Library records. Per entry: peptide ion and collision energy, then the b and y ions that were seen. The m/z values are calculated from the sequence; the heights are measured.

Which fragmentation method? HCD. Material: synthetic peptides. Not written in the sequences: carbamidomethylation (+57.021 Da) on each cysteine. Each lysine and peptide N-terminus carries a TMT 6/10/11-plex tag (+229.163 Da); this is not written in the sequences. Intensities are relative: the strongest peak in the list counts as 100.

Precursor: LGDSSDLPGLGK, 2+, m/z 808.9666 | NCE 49
343.254 49 b_1
376.276 27 y_1
400.276 24 b_2
433.297 47 y_2
515.303 100 b_3
546.381 12 y_3
602.335 12 b_4
603.403 12 y_4
689.367 11 b_5
700.456 37 y_5
804.394 92 b_6
813.540 4 y_6
917.478 6 b_7
1014.531 1 b_8
1071.552 2 b_9

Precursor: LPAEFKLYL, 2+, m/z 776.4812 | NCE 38
295.165 2 y_2
343.254 100 b_1
440.307 2 b_2
511.344 3 b_3
572.860 11 b_6^2
605.358 2 y_8^2
629.402 9 b_7^2
640.387 6 b_4
710.934 6 b_8^2
765.507 5 y_4
787.455 2 b_5
912.576 5 y_5
1041.618 3 y_6
1112.655 2 y_7
1209.708 28 y_8

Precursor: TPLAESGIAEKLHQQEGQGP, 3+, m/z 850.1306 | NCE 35
116.071 20 y_1
173.092 35 y_2
301.151 3 y_3
331.218 100 b_1
487.215 3 y_5
541.355 21 b_3
612.392 29 b_4
615.273 5 y_6
741.434 33 b_5
778.458 96 b_11^2
828.466 15 b_6
832.452 8 y_13^2
835.000 99 b_12^2
880.391 14 y_8
885.488 54 b_7
903.530 75 b_13^2
967.559 31 b_14^2
998.572 18 b_8
1031.589 12 b_15^2
1069.609 11 b_9
1096.110 10 b_16^2
1109.587 6 y_19^2
1124.620 12 b_17^2
1188.650 7 b_18^2
1198.652 21 b_10

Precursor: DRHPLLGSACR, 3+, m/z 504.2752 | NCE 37
175.119 55 y_1
251.153 19 b_2^2
319.682 20 b_3^2
345.197 19 b_1
368.209 12 b_4^2
424.751 22 b_5^2
437.234 17 y_8^2
481.293 10 b_6^2
493.219 13 y_4
501.298 35 b_2
505.764 5 y_9^2
509.803 14 b_7^2
550.240 66 y_5
553.319 30 b_8^2
583.814 24 y_10^2
588.838 25 b_9^2
638.357 7 b_3
663.324 100 y_6
668.853 13 b_10^2
776.408 32 y_7
873.461 63 y_8
1010.520 16 y_9

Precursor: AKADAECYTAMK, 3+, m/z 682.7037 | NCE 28
301.207 2 b_1
329.736 2 b_2^2
365.255 2 b_3^2
376.276 23 y_1
422.768 100 b_4^2
458.287 9 b_5^2
507.316 26 y_2
522.808 34 b_6^2
578.353 28 y_3
602.823 47 b_7^2
679.401 38 y_4
684.355 40 b_8^2
734.879 26 b_9^2
770.398 23 b_10^2
835.918 6 b_11^2
842.464 11 y_5
844.529 2 b_4
873.452 2 y_11^2
1002.495 6 y_6
1044.609 4 b_6
1202.575 13 y_8

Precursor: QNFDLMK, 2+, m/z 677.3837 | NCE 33
358.229 81 b_1
376.276 75 y_1
472.272 34 b_2
507.316 31 y_2
619.340 18 b_3
620.400 100 y_3
734.367 96 b_4
847.451 20 b_5
882.496 13 y_5
978.492 18 b_6
996.539 32 y_6

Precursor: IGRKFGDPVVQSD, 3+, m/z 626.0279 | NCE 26
134.045 3 y_1
221.077 10 y_2
349.135 5 y_3
448.204 2 y_4
559.366 2 b_6^2
616.879 100 b_7^2
644.325 23 y_6
714.940 13 b_9^2
764.474 17 b_10^2
828.503 14 b_11^2

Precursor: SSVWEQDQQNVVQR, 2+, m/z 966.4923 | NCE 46
175.119 53 y_1
303.178 12 y_2
317.202 57 b_1
402.246 11 y_3
404.234 100 b_2
501.314 8 y_4
503.303 68 b_3
615.357 5 y_5
689.382 29 b_4
743.416 3 y_6
818.425 20 b_5
871.474 14 y_7
946.483 5 b_6
986.501 2 y_8
1061.510 9 b_7
1114.560 1 y_9
1189.569 2 b_8
1243.603 1 y_10

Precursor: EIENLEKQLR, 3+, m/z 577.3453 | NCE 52
175.119 68 y_1
288.203 12 y_2
359.213 100 b_1
387.263 4 y_4^2
416.262 7 y_3
472.297 36 b_2
565.348 1 y_7^2
601.339 34 b_3
657.887 1 b_7^2
715.382 27 b_4
773.519 2 y_4
828.466 5 b_5
957.509 4 b_6

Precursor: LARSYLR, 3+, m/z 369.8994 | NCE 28
175.119 100 y_1
226.137 3 y_3^2
269.653 5 y_4^2
285.700 54 b_3^2
288.203 54 y_2
329.216 19 b_4^2
343.254 45 b_1
347.703 7 y_5^2
383.222 23 y_6^2
410.748 75 b_5^2
414.291 37 b_2
451.266 46 y_3
467.290 91 b_6^2
538.298 68 y_4

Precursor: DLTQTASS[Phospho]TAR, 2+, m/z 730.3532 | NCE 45
175.119 72 y_1
246.156 13 y_2
345.197 100 b_1
347.204 11 y_3
451.192 6 y_8^2
458.281 36 b_2
559.329 40 b_3
687.387 33 b_4
788.435 21 b_5
859.472 14 b_6

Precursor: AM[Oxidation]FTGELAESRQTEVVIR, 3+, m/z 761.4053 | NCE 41
175.119 100 y_1
288.203 10 y_2
301.207 29 b_1
387.271 13 y_3
448.243 12 b_2
486.340 28 y_4
500.799 5 y_8^2
544.315 55 y_9^2
595.311 2 b_3
608.836 3 y_10^2
615.382 11 y_5
644.354 3 y_11^2
696.359 4 b_4
700.896 19 y_12^2
716.430 16 y_6
753.380 7 b_5
793.928 40 y_14^2
844.489 20 y_7
882.423 13 b_6
898.938 8 b_14^2
917.987 14 y_16^2
948.472 3 b_15^2
995.507 5 b_7

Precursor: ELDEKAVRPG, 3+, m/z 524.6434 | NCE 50
173.092 100 y_2
329.193 21 y_3
359.213 76 b_1
428.262 12 y_4
472.297 31 b_2
493.303 6 y_7^2
499.299 15 y_5
537.316 33 b_5^2
572.834 7 b_6^2
587.324 94 b_3
622.369 6 b_7^2
700.419 5 b_8^2
716.366 25 b_4

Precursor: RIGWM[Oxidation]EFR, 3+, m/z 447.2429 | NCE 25
175.119 21 y_1
193.639 6 b_1^2
278.692 4 b_3^2
299.636 3 y_4^2
322.187 100 y_2
371.732 3 b_4^2
386.271 1 b_1
392.676 1 y_5^2
445.249 6 b_5^2
451.230 17 y_3
509.771 87 b_6^2
556.377 1 b_3
583.305 17 b_7^2
598.265 14 y_4
784.345 3 y_5
841.366 2 y_6